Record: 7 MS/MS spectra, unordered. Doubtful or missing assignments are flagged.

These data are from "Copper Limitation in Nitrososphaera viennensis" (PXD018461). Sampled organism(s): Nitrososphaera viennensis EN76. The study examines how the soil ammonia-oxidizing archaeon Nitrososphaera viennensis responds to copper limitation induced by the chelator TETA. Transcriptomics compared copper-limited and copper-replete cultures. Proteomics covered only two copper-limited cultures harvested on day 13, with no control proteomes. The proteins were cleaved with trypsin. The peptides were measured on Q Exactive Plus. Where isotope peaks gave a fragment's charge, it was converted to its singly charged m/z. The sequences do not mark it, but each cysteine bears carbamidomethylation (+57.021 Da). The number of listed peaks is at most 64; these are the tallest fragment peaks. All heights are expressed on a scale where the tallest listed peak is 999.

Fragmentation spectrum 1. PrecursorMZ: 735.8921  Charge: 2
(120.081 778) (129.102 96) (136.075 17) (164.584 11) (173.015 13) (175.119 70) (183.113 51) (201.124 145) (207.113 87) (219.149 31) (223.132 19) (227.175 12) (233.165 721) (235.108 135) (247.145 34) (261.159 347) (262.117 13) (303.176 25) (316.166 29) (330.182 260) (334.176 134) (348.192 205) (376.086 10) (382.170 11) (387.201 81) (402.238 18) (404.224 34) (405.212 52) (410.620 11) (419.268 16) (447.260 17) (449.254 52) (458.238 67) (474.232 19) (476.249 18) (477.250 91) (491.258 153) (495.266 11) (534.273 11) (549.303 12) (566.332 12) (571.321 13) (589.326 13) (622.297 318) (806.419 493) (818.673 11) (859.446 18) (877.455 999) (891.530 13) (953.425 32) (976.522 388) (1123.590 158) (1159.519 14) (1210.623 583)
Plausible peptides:
* FLSFVAALMSTGAR [0.99]
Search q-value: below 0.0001
Precursor neutral mass: 1469.770 Da
Order not fixed by the main ion series: F1-L2, A7-L8, G12-A13
Fragment matches:
175.119  y(1)+
303.176  y(3)+
404.224  y(4)+
491.258  y(5)+
622.297  y(6)+
806.419  y(8)+
877.455  y(9)+
976.522  y(10)+
1123.590  y(11)+
1210.623  y(12)+
261.159  b(2)+
348.192  b(3)+
387.201  y(4)-NH3+
474.232  y(5)-NH3+
859.446  y(9)-H2O+
330.182  b(3)-H2O+
477.250  b(4)-H2O+
233.165  a(2)+
183.113  int(LS-H2O)
201.124  int(LS)
207.113  int(SF-CO)
219.149  int(FV-CO)
235.108  int(SF)
247.145  int(FV)
316.166  int(SFV-H2O)
334.176  int(SFV)
405.212  int(SFVA)
447.260  int(LSFV)
120.081  Imm-F

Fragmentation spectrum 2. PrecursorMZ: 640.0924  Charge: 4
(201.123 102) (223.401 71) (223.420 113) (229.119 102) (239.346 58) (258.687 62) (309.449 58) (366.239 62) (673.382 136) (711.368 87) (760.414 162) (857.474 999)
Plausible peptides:
* VETGKMRPNDKVVVM(+15.99)PSGAVGEIK [0.30]
* VETGKM(+15.99)RPNDKVVVMPSGAVGEIK [0.30]
* something else [0.40]
The fragments leave the site open.
Precursor neutral mass: 2556.340 Da
Fragment matches for the leading candidate:
673.382  y(7)+
760.414  y(8)+
857.474  y(9)+
229.119  b(2)+
201.123  a(2)+

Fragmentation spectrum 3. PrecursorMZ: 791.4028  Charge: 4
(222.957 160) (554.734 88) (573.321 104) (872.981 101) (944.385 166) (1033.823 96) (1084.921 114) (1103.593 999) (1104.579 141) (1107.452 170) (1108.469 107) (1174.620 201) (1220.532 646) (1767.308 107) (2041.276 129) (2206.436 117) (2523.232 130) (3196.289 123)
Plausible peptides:
* GHGWIDYDYLVVALGSELAPEKIEGFAGR [0.60]
* something else [0.40]
Precursor neutral mass: 3161.582 Da
Fragment matches:
1103.593  y(10)+
1174.620  y(11)+
872.981  y(17)++
944.385  b(8)+
1107.452  b(9)+
1220.532  b(10)+

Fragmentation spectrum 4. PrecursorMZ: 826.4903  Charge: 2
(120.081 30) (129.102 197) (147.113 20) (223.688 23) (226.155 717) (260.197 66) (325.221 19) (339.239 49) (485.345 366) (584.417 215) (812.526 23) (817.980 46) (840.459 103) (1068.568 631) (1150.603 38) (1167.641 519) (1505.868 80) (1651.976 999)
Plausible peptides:
* QVVRIEDIDVPKIK [0.90]
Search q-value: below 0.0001
Precursor neutral mass: 1650.966 Da
Order not fixed by the main ion series: Q1-D7, I8-D9, P11-K12
Fragment matches:
147.113  y(1)+
260.197  y(2)+
485.345  y(4)+
584.417  y(5)+
812.526  y(7)+
840.459  b(7)+
1068.568  b(9)+
1167.641  b(10)+
1505.868  b(13)+
129.102  y(1)-H2O+
1150.603  b(10)-NH3+
817.980  precursor-NH3++
1651.976  precursor+
226.155  int(PK)
325.221  int(VPK)
339.239  int(PKI)

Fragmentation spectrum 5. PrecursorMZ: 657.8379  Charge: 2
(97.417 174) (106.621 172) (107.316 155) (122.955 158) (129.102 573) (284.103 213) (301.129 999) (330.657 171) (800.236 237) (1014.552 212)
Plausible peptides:
* YHPQVTVDEVK [0.60]
* something else [0.40]
Precursor neutral mass: 1313.661 Da
Fragment matches:
1014.552  y(9)+
301.129  b(2)+
129.102  y(1)-H2O+

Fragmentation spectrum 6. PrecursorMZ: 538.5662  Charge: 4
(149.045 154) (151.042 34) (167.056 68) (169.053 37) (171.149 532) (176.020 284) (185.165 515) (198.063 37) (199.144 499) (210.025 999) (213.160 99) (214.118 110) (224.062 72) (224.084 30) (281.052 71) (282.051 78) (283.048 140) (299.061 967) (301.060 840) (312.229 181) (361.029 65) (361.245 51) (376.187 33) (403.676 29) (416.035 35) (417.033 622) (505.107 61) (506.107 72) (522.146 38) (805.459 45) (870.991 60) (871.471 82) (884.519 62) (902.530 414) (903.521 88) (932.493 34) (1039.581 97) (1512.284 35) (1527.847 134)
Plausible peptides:
* VVLVGGVFDLIHPGHIHTLK [0.90]
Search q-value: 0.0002
Precursor neutral mass: 2150.236 Da
Order not fixed by the main ion series: G5-V7, F8-I11, G14-H17, T18-K20
Fragment matches:
361.245  y(3)+
805.459  y(7)+
902.530  y(8)+
1039.581  y(9)+
1527.847  y(13)+
870.991  y(16)++
199.144  b(2)+
312.229  b(3)+
884.519  y(8)-H2O+
171.149  a(2)+
214.118  int(VGG)
376.187  int(FDL)

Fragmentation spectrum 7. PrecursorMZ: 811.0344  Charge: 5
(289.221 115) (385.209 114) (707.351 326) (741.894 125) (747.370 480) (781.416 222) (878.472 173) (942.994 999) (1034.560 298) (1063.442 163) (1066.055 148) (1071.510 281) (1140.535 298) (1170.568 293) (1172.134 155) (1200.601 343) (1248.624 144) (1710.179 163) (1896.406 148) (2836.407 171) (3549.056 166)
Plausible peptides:
* DLFQETHLSVKDLIAPIFVEEGLKKPQDIGSMPDIK [0.90]
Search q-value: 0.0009
Precursor neutral mass: 4050.136 Da
Order not fixed by the main ion series: D1-S9, K11-D12, L13-I17, E21-K25, P26-I29, G30-K36
Fragment matches:
747.370  y(7)+
1200.601  y(11)+
878.472  y(16)++
942.994  y(17)++
1066.055  y(19)++
1071.510  b(9)+
1170.568  b(10)+
707.351  b(12)++
1034.560  b(18)++